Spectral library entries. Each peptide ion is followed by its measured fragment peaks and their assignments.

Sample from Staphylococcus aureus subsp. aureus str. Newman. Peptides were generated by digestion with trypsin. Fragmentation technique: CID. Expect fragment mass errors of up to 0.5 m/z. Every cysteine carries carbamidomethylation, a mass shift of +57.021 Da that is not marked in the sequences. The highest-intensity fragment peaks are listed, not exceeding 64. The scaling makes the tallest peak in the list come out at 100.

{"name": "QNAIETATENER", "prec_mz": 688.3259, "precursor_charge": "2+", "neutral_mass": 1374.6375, "peaks": [[226.07,1],[243.09,3,"b2+"],[296.24,1],[297.10,4,"b3-NH3+"],[304.21,1],[314.22,4,"b3+"],[364.43,1],[382.27,8],[399.29,1],[409.29,3,"b4-H2O+"],[410.28,8,"b4-NH3+"],[418.33,5,"y3+"],[427.34,2,"b4+"],[522.81,2],[531.89,1],[538.40,2,"b5-H2O+"],[539.36,3,"b5-NH3+"],[547.25,6,"y4+"],[556.41,3,"b5+"],[567.35,1],[621.67,1],[622.43,3],[624.54,1],[640.36,3,"b6-NH3+"],[643.59,1],[644.49,2],[648.37,16,"y5+"],[653.58,1],[655.95,1],[657.43,1,"b6+"],[659.16,2],[661.97,4],[670.71,34],[671.42,4],[679.39,100,"precursor-H2O++"],[693.45,1],[710.48,2],[719.41,16,"y6+"],[728.50,1],[796.53,1],[802.32,2,"y7-H2O+"],[803.56,1],[812.41,2,"b8-NH3+"],[814.54,1],[820.47,28,"y7+"],[829.16,1],[931.46,4,"y8-H2O+"],[932.49,1],[940.82,1],[949.52,41,"y8+"],[950.53,1,"y8+ iso1"],[1044.58,1],[1062.58,10,"y9+"],[1076.74,1],[1077.81,1],[1133.78,5],[1184.58,1]]}
Reliability: 0.99